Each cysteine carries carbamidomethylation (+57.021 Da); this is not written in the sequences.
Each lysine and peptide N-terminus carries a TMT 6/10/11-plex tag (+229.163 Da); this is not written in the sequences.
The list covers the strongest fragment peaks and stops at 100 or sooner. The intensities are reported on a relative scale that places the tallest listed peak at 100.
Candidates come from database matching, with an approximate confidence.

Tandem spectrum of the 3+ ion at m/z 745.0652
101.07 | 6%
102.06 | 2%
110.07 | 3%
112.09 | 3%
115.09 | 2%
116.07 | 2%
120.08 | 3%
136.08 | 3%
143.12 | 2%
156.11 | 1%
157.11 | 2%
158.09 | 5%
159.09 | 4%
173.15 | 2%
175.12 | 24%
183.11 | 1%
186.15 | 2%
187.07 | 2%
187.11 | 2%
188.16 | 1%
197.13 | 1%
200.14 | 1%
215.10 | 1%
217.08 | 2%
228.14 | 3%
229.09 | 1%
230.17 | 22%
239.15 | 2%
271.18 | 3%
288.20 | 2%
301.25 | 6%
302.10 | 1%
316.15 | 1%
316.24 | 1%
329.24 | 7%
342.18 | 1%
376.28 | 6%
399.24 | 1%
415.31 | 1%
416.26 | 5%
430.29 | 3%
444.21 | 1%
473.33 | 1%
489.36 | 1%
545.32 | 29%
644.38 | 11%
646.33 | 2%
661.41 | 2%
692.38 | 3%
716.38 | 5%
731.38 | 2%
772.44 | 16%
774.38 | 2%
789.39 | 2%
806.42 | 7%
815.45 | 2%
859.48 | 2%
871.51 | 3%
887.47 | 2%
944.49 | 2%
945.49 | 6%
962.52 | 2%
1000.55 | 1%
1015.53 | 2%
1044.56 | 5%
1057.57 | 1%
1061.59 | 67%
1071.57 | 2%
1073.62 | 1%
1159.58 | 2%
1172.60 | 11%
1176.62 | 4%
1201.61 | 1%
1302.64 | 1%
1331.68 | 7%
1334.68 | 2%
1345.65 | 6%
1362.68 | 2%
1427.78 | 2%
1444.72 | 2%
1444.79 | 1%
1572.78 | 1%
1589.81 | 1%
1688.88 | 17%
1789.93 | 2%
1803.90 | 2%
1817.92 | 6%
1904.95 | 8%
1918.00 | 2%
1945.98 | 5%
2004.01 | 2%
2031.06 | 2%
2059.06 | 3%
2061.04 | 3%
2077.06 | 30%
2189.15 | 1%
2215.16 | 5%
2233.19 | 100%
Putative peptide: VTDVQVGEDVRNFEQLR - 0.99
Formula: C93[13C]4H158N27[15N]O32
Monoisotopic mass: 2232.1701 Da
Mass error: +1.6 ppm
Cleavages seen: 15 of 16
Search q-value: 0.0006
Protein: DUF5666 domain-containing protein (H16_A2157, Q0K9R7)
Location: 67-83
Organism: Cupriavidus necator
Order taken from the database: G7-E8
Peak identities:
y1+	175.12
y2+	288.20
y3+	416.26
y5+	692.38
y6+	806.42
y7+	962.52
y8+	1061.59
y9+	1176.62
y11+	1362.68
y12++	731.38
y13+	1589.81
y15+	1803.90
y16+	1904.95
b1+	329.24
b2+	430.29
b3+	545.32
b4+	644.38
b5+	772.44
b6+	871.51
b8+	1057.57
b9+	1172.60
b11+	1427.78
b13+	1688.88
b14+	1817.92
b15+	1945.98
b16+	2059.06
y1-H2O+	157.11
y1-NH3+	158.09
y2-NH3+	271.18
y3-NH3+	399.24
y6-NH3+	789.39
y7-NH3+	945.49
y8-NH3+	1044.56
y9-NH3+	1159.58
y11-NH3+	1345.65
y12-NH3+	1444.72
y13-NH3+	1572.78
a1+	301.25
a14+	1789.93
a15+	1918.00
precursor+	2233.19
int. GE	187.07
int. DV-CO	187.11
int. VQ-CO	200.14
int. DV	215.10
int. TD	217.08
int. VQ	228.14
int. GED	302.10
int. TDV	316.15
int. TDVQ	444.21
immonium Q	101.07
immonium E	102.06
immonium R-NH3	112.09
immonium F	120.08
tag ion	230.17

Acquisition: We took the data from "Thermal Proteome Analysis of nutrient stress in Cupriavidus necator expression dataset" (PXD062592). Source organism: Cupriavidus necator H16. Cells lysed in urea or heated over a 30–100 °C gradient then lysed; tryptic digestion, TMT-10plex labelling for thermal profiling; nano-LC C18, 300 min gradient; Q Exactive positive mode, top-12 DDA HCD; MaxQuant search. Experimental condition: strain: H16; material: cells. Digested with trypsin. Instrument | Q Exactive. Fragment m/z values are singly charged equivalents where a charge could be assigned, and as recorded otherwise.